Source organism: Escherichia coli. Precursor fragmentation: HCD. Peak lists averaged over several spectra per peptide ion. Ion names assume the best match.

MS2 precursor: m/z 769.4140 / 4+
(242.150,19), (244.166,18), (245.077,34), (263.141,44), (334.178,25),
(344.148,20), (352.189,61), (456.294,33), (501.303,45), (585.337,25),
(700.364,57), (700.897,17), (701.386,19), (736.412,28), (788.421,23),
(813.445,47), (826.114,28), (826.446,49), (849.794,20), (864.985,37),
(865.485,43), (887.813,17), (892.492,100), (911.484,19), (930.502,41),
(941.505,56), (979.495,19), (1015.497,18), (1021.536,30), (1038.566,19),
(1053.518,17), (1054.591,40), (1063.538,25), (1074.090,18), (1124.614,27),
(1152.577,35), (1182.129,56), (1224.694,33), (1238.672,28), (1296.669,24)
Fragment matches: 501.303 y5; 892.492 y8 +PFF; 1021.536 y9 +E; 1152.577 y10 +M; 1038.566 y19++; 1074.090 y20++ +A; 1124.614 y21++ +T; 1182.129 y22++ +D; 788.421 y22+++; 1238.672 y23++ +L; 826.114 y23+++; 849.794 y24+++ +A; 887.813 y25+++ +N; 911.484 y26+++ +A; 930.502 y27+++ +G; 242.150 y5-H2O++; 1053.518 b12-NH3; 826.446 y23+++ 13C
Best match: LATGANALDTAAAIRAELAKMEPFFPSGLK
Chance of being right: 90%
Molecular formula: C138H224N36O41S
Calculated monoisotopic mass: 3073.6270 Da
Explained intensity: 45%
Cleavages seen: 13 of 29
Source protein: Multidrug efflux pump subunit AcrB (acrB, P31224)